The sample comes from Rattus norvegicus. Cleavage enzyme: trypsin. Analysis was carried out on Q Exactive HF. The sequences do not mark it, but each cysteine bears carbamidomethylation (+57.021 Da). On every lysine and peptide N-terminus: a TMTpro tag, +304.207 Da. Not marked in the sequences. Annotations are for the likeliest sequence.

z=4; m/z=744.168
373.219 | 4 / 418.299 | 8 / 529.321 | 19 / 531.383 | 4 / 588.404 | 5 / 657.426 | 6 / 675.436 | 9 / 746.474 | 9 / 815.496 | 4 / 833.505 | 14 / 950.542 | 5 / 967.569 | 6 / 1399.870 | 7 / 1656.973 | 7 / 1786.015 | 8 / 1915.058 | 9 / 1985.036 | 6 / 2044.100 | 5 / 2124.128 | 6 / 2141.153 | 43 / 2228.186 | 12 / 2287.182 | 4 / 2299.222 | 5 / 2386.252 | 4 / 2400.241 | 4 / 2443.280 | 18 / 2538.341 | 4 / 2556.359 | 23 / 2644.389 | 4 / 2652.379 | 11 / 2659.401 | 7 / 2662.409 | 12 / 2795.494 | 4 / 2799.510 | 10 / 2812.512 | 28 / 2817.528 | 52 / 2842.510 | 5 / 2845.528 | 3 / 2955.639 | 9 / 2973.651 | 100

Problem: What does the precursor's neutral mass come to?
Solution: 2972.643 Da, found by subtracting 1.00728 from the m/z and multiplying the difference by 4.

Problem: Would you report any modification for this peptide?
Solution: The answer is no.

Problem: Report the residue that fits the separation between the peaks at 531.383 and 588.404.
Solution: Gap of 57.021 observed, consistent with residue mass 57.021 for glycine (G).

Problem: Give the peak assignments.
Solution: 373.219 -> y3 +PTR; 529.321 -> y4 +R; 967.569 -> y8; 1399.870 -> y9 +K; 1656.973 -> y11 +QE; 1786.015 -> y12 +E; 1915.058 -> y13 +E; 2044.100 -> y14 +E; 2141.153 -> y15 +P; 2228.186 -> y16 +S; 2299.222 -> y17 +A; 2386.252 -> y18 +S; 2443.280 -> y19 +G; 2556.359 -> y20 +L; 418.299 -> b1 +I; 531.383 -> b2 +L; 588.404 -> b3 +G; 675.436 -> b4 +S; 746.474 -> b5 +A; 833.505 -> b6 +S; 950.542 -> y8-NH3; 2124.128 -> y15-NH3; 2538.341 -> y20-H2O; 657.426 -> b4-H2O; 815.496 -> b6-H2O; 2973.651 -> parent

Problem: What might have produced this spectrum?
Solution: ILGSASPEEEQEKPILDRPTR, 0.99

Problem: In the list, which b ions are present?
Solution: b1, b2, b3, b4, b5 and b6.